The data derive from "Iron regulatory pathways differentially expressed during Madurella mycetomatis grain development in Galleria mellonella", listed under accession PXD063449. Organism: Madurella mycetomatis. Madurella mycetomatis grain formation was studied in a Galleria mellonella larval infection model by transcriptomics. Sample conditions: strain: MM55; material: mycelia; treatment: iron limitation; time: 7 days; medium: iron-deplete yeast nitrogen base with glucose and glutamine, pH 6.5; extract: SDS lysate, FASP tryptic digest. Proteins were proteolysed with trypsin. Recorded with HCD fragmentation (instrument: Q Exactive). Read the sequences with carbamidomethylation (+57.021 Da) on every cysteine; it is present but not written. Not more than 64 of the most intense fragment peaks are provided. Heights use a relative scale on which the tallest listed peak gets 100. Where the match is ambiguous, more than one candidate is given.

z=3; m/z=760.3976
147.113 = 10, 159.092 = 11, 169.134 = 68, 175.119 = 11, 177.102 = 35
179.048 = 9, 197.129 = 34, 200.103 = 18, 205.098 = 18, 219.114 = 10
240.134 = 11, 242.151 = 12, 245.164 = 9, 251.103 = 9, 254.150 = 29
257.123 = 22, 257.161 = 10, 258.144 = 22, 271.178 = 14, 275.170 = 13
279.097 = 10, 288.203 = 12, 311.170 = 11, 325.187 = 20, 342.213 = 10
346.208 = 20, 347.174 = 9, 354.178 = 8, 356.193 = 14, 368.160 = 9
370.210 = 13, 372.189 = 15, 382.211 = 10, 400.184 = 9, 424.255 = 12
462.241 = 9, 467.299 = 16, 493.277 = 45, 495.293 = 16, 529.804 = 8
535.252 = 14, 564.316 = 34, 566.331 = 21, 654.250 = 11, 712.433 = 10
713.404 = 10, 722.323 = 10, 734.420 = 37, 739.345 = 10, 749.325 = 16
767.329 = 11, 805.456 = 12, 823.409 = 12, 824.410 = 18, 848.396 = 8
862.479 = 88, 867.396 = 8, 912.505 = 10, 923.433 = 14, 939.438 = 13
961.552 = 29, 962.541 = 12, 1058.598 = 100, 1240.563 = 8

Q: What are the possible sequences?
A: GFYGGN[Deamidated]GIVGAQVPVGAGLAFAQK, probability 95%

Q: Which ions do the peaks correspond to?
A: 147.113: y1 | 169.134: int. VP-CO | 177.102: a2 | 197.129: int. VP | 200.103: int. AQ | 205.098: b2 | 219.114: int. AF | 242.151: int. AGL | 254.150: int. PVG | 257.123: int. GAQ | 257.161: y2-H2O | 258.144: y2-NH3 | 275.170: y2 | 325.187: int. QVP | 346.208: y3 | 347.174: int. FAQ | 356.193: int. VGAQ | 368.160: b3 | 382.211: int. PVGAG | 424.255: int. QVPV | 493.277: y4 | 495.293: int. PVGAGL | 529.804: y11²⁺ | 564.316: y5 | 654.250: b7 | 734.420: y7 | 739.345: a8 | 749.325: b8-H2O | 767.329: b8 | 805.456: y8 | 848.396: b9-H2O | 862.479: y9 | 923.433: b10 | 961.552: y10 | 1058.598: y11

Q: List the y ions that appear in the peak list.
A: y1, y2, y3, y4, y5, y7, y8, y9, y10 and y11.

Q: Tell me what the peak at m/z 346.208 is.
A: That's y3 at m/z 346.208, in other words the last 3 residues (AQK), charge 1+.